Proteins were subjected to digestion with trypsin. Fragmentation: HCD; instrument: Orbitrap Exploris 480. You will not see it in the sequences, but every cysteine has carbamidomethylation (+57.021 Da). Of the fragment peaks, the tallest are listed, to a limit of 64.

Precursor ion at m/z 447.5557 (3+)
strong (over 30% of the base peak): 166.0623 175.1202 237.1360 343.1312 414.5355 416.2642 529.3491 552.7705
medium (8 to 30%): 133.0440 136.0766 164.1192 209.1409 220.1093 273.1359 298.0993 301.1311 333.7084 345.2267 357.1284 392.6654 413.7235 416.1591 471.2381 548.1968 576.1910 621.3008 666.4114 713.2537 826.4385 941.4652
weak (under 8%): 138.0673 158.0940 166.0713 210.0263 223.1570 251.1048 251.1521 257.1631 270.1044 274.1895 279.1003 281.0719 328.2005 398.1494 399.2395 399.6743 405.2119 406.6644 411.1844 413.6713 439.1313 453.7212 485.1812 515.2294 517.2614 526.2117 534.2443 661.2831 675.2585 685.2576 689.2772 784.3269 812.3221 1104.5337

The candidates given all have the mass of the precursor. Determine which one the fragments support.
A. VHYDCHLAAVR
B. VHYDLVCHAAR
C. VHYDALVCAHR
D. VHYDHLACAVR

A, peptide VHYDCHLAAVR. b and y ions matched in the spectrum: 20 for A, 10 for B, 10 for C and 13 for D.

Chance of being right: 99%
Ion assignments: 133.0440 [imm. C(cam)]; 136.0766 [imm. Y]; 158.0940 [y1-17]; 175.1202 [y1]; 209.1409 [a2]; 223.1570 [internal-HL-28]; 237.1360 [b2]; 251.1048 [internal-YD-28]; 251.1521 [internal-HL]; 257.1631 [y2-17]; 270.1044 [internal-CH-28]; 273.1359 [internal-HY-28]; 274.1895 [y2]; 279.1003 [internal-YD]; 298.0993 [internal-CH]; 301.1311 [internal-HY]; 328.2005 [y3-17]; 333.7084 [y6^2+]; 345.2267 [y3]; 399.2395 [y4-17]; 405.2119 [y7-17^2+]; 406.6644 [b6^2+]; 411.1844 [internal-CHL]; 413.7235 [y7^2+]; 414.5355 [y10^3+]; 416.1591 [internal-HYD]; 416.2642 [y4]; 439.1313 [internal-YDC]; 471.2381 [y8^2+]; 515.2294 [b4]; 526.2117 [internal-DCHL]; 529.3491 [y5]; 534.2443 [b9^2+]; 552.7705 [y9^2+]; 576.1910 [internal-HYDC]; 621.3008 [y10^2+]; 666.4114 [y6]; 675.2585 [b5]; 784.3269 [a6]; 812.3221 [b6]; 826.4385 [y7]; 941.4652 [y8]; 1104.5337 [y9]